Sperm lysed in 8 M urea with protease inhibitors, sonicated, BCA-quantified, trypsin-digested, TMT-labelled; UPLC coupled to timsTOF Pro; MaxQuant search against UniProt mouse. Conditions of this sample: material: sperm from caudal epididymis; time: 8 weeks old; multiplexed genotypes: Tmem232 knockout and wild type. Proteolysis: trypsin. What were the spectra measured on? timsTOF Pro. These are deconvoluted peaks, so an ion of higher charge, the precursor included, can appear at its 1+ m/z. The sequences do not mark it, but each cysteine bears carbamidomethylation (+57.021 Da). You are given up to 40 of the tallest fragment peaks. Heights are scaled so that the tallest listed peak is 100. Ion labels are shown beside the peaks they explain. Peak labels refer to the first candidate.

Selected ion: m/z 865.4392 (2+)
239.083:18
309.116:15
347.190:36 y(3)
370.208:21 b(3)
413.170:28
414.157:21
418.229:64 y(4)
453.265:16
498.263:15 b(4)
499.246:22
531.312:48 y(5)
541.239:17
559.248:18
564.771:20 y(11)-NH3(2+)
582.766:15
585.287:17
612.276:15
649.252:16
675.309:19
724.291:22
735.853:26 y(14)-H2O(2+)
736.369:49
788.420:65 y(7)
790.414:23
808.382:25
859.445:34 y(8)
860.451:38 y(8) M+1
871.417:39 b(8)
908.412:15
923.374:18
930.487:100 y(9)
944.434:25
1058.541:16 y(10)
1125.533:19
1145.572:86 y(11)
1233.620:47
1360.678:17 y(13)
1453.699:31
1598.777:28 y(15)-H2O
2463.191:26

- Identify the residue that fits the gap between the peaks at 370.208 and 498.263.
  For a gap of 128.055, the match is glutamine (Q), with residue mass 128.059.

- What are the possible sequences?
  LQQQSSQAAQELAAEK
Confidence: very high, 99%

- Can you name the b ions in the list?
  b3, b4 and b8.

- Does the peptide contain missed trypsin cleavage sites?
  Count: 0.